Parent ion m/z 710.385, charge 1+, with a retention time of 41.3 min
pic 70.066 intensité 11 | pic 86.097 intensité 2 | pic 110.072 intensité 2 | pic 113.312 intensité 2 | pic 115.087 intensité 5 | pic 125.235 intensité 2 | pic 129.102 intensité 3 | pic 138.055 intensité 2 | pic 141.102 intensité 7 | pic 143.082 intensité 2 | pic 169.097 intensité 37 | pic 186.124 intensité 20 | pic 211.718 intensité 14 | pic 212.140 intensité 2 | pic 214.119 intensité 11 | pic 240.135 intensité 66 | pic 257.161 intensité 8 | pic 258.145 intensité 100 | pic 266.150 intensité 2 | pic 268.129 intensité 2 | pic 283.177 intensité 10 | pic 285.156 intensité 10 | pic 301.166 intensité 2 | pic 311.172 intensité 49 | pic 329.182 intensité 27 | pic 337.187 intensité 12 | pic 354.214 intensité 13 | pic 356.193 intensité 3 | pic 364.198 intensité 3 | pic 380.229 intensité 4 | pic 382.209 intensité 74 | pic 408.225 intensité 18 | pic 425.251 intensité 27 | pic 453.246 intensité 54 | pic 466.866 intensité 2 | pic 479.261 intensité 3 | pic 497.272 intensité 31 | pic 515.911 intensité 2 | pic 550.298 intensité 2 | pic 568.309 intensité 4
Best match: AAAPAAPAA
How sure: fairly high, 90%
Runners-up: AAAAPAAPA - very low, 10%
Chemical formula: C31H51N9O10
Matched intensity: 90%
Backbone bonds with an ion: 6 of 8
Source protein: E3 ubiquitin-protein ligase ZNRF2 (ZNRF2, Q8NHG8)
Protein positions: 69-77
Taxon: Homo sapiens
Residues whose order the peaks leave open: none
Assigned peaks for the leading candidate: 70.066: imm. P | 115.087: a2 | 141.102: internal AP-CO | 143.082: b2 | 169.097: internal AP | 186.124: a3 | 214.119: b3 | 240.135: y3-H2O | 258.145: y3 | 283.177: a4 | 311.172: b4 | 329.182: y4 | 337.187: internal PAAP | 354.214: a5 | 364.198: b5-H2O | 382.209: b5 | 408.225: internal PAAPA | 425.251: a6 | 453.246: b6 | 497.272: y6 | 550.298: b7 | 568.309: y7

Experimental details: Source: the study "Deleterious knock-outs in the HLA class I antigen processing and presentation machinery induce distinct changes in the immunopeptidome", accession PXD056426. Sample species: Homo sapiens. Sample details: strain: HAP1; material: cultured cells; extract: HLA class I immunopeptides (W6/32 immunoprecipitation). Was there a digestion step? No, the peptides were measured without protease treatment. These are HCD spectra acquired on Q Exactive HF.